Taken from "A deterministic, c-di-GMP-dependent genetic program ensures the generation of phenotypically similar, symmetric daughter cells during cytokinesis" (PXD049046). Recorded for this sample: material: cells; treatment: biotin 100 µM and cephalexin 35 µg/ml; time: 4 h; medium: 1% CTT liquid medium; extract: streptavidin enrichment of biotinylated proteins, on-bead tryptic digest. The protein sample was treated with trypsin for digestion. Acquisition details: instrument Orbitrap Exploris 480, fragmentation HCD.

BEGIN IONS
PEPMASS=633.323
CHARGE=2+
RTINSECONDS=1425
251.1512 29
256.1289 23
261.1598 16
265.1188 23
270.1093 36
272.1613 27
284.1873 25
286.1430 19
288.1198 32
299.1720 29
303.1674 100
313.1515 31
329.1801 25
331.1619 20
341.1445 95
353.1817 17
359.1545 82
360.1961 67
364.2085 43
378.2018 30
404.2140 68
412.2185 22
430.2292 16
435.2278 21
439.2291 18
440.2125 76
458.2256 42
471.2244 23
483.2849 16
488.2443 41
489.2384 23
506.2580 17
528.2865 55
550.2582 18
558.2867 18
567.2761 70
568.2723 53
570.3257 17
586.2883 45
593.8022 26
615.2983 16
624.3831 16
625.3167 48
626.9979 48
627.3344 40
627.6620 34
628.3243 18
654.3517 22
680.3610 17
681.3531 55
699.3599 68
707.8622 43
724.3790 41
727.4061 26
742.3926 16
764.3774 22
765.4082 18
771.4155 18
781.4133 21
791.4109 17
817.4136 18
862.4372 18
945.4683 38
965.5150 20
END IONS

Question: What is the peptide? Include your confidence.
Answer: ESAAVQIYTLGN (prob. 99%)

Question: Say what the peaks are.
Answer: YT internal at 265.1188 | b3-H2O at 270.1093 | TLG internal at 272.1613 | y3-NH3 at 286.1430 | b3 at 288.1198 | AVQ internal at 299.1720 | y3 at 303.1674 | SAAV internal at 329.1801 | a4 at 331.1619 | b4-H2O at 341.1445 | b4 at 359.1545 | IYT internal at 378.2018 | y4 at 404.2140 | a5 at 430.2292 | YTLG internal at 435.2278 | b5-H2O at 440.2125 | b5 at 458.2256 | QIYT internal at 506.2580 | y5-NH3 at 550.2582 | a6 at 558.2867 | y5 at 567.2761 | b6-H2O at 568.2723 | b6 at 586.2883 | y6 at 680.3610 | b7-H2O at 681.3531 | b7 at 699.3599 | b8 at 862.4372 | b9-H2O at 945.4683

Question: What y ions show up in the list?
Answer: y3, y4, y5 and y6.